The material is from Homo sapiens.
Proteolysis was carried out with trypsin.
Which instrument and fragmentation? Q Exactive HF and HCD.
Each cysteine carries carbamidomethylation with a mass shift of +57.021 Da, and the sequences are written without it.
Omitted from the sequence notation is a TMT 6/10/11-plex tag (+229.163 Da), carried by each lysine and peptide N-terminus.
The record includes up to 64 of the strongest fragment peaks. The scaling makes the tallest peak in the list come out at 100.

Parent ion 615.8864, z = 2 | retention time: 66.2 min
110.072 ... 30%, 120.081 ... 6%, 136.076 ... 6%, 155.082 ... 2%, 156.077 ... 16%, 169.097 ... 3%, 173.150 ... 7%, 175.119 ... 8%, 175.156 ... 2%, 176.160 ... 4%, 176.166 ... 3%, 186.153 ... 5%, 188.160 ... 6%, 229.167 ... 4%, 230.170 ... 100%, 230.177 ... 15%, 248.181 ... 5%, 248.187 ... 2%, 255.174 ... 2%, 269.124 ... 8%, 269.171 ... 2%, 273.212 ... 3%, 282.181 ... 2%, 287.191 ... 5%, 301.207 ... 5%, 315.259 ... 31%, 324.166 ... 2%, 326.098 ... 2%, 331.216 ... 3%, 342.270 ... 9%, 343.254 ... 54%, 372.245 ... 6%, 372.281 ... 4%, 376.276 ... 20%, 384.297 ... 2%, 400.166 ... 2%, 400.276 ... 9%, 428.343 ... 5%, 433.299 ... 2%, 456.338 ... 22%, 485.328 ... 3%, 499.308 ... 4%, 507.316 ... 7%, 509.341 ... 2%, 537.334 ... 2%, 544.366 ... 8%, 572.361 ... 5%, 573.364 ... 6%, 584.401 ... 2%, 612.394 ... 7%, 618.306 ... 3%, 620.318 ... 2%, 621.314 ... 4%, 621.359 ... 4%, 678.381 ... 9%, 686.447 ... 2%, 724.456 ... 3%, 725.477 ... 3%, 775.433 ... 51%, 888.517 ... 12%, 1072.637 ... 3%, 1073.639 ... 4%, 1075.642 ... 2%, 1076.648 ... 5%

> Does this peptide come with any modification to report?
None.

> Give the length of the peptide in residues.
Residues: 7.

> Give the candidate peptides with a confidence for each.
{"ILPGNMK": "99%"}

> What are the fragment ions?
ion	m/z
tag ion	230.170
b1	343.254
y5	775.433
a1	315.259
b2	456.338
y1	376.276
y6	888.517
y4	678.381
internal PGN	269.124
y2	507.316
a2	428.343
y3	621.359
b5	724.456
internal PGNM	400.166

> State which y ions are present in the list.
y1, y2, y3, y4, y5 and y6.

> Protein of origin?
Alanine--tRNA ligase, cytoplasmic (AARS1, P49588), residues 166 to 172.

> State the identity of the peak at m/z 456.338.
That peak, m/z 456.338, is b2: the first 2 residues (IL), charge 1+.

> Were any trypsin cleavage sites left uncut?
Zero missed sites.